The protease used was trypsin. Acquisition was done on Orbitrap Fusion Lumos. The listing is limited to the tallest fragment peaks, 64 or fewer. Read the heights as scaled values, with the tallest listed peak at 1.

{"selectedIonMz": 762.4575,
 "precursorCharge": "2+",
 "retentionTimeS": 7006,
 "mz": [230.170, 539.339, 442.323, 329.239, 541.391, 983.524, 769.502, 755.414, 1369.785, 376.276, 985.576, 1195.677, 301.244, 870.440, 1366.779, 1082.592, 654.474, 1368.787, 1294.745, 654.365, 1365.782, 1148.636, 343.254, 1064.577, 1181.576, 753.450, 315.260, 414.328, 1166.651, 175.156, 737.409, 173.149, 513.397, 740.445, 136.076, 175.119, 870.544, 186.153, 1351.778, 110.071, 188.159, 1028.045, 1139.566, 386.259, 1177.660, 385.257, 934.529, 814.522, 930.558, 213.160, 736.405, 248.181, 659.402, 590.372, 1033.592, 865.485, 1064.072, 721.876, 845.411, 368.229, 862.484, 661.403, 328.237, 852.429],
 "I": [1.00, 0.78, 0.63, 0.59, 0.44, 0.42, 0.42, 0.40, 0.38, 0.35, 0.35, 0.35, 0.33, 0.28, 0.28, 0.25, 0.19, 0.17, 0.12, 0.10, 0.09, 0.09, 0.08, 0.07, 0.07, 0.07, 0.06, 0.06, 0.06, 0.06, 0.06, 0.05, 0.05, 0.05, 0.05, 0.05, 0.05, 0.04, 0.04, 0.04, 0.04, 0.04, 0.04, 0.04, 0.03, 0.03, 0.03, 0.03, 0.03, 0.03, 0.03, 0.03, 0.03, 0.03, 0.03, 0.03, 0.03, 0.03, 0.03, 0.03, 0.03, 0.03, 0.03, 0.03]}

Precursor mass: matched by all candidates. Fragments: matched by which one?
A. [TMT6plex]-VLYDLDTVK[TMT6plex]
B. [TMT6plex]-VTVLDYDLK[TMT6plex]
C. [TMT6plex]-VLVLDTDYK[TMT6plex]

Pick C, [TMT6plex]-VLVLDTDYK[TMT6plex]. The number of matched b and y ions is 6 for A, 4 for B and 16 for C.

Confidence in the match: 99%
Annotation: 230.170 -> tag ion, 539.339 -> y2, 442.323 -> b2, 329.239 -> b1, 541.391 -> b3, 983.524 -> y6, 769.502 -> b5, 755.414 -> y4, 376.276 -> y1, 985.576 -> b7, 1195.677 -> y8, 301.244 -> a1, 870.440 -> y5, 1082.592 -> y7, 654.474 -> b4, 654.365 -> y3, 1148.636 -> b8, 1064.577 -> y7-H2O, 753.450 -> prec-H2O 2+, 414.328 -> a2, 737.409 -> y4-H2O, 513.397 -> a3, 136.076 -> imm(Y), 870.544 -> b6, 1177.660 -> y8-H2O, 213.160 -> LV internal, 852.429 -> y5-H2O